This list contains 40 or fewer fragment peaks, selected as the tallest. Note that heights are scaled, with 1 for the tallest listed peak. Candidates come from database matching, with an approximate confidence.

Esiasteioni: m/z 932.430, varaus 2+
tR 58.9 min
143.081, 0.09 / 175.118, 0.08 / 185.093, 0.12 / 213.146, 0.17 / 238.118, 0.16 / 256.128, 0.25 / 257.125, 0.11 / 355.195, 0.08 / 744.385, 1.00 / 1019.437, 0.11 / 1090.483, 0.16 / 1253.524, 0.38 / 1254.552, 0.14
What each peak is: b2 143.081, y1 175.118, int. PS 185.093, int. PSA-H2O 238.118, int. PSA 256.128, b3 257.125, int. PSAV 355.195, y7 744.385, y9 1019.437, y10 1090.483, y11 1253.524
Proposed sequence: AANPSAVYAC(cam)DPVMGNAR
Assignment confidence: 90%
Mods: carbamidomethylation on C10 | Share of listed intensity explained: 89% | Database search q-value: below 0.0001 | Measured neutral mass: 1862.845 Da | Order not fixed by the main ion series: P4-V7, C10-D11, P12-A17

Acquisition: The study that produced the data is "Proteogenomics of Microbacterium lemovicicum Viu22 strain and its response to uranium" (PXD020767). The biological material was derived from Microbacterium sp. LEw-1055. Sample details: strain: Viu22. Protein digestion was performed with trypsin. Source instrument: Q Exactive HF.